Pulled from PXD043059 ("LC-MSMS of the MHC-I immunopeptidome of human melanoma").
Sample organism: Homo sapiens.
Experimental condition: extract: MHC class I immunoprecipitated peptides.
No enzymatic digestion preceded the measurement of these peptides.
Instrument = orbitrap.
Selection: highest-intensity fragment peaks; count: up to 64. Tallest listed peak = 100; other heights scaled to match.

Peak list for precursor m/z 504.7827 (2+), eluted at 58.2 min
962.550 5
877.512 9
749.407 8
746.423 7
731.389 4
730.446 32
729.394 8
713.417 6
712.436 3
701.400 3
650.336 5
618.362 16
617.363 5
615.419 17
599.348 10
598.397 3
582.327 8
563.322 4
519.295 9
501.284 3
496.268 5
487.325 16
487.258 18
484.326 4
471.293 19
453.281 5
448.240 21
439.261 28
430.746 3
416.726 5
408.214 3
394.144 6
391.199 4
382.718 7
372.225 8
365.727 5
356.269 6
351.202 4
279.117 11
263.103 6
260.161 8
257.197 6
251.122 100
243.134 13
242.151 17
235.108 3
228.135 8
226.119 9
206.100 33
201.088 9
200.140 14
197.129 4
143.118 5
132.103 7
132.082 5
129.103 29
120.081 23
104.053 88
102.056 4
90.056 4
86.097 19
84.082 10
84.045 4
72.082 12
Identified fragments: immonium V 72.08; immonium Q-NH3 84.05; immonium K-NH3 84.08; immonium L/I 86.10; immonium M 104.05; immonium F 120.08; y1 132.10; int. VQ-CO 200.14; int. VQ 228.14; int. FD-CO 235.11; y2-H2O 242.15; y2-NH3 243.13; a2 251.12; int. KK 257.20; y2 260.16; int. FD 263.10; b2 279.12; int. KKV 356.27; y6++ 365.73; int. DKK 372.23; int. FDK 391.20; b3 394.14; y7-NH3++ 430.75; y7++ 439.26; int. DKKV 471.29; int. KKVQ 484.33; y4 487.33; parent-NH3++ 496.27; int. FDKK 519.30; y5-NH3 598.40; y5 615.42; b5 650.34; y6-H2O 712.44; y6-NH3 713.42; y6 730.45; b6-H2O 731.39; b6 749.41; y7 877.51
Interpretation: MFDKKVQL
Assignment confidence: 0.99
Next best: none close
Molecular formula: C46H77N11O12S | Calculated mass: 1007.5474 Da | Mass error: +3.4 ppm | Matched intensity: 70% | Species: Homo sapiens | Measured neutral mass: 1007.551 Da